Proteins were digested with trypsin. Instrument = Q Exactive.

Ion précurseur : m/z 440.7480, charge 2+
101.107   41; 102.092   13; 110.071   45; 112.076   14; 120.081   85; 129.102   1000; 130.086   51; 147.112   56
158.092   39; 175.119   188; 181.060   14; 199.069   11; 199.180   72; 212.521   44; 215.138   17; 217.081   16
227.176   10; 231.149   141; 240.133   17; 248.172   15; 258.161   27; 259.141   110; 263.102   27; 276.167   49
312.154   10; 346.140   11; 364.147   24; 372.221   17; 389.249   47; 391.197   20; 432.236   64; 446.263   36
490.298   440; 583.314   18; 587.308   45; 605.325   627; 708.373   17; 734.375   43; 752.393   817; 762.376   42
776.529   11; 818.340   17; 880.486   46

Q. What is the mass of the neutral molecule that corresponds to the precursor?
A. With 1.00728 as the proton mass, (m/z − 1.00728) × 2 = 879.481 Da.

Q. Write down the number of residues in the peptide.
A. Length: 7 residues.

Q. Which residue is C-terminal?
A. It is arginine (R).

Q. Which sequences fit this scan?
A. KFDTLTR, 99%

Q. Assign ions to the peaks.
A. {"101.107": "a_1", "120.081": "Imm-F", "158.092": "y_1-NH3", "175.119": "y_1", "199.069": "internal DT-H2O", "215.138": "internal TL", "217.081": "internal DT", "248.172": "a_2", "258.161": "b_2-H2O", "259.141": "b_2-NH3", "263.102": "internal FD", "276.167": "b_2", "346.140": "internal FDT-H2O", "364.147": "internal FDT", "372.221": "y_3-NH3", "389.249": "y_3", "391.197": "b_3", "432.236": "precursor-NH3++", "490.298": "y_4", "587.308": "b_5-H2O", "605.325": "b_5", "734.375": "y_6-H2O", "752.393": "y_6", "880.486": "precursor"}

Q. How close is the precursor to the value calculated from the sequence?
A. The error is 0.0 ppm relative to the theoretical m/z of 440.7480.

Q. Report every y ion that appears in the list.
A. y1, y3, y4 and y6.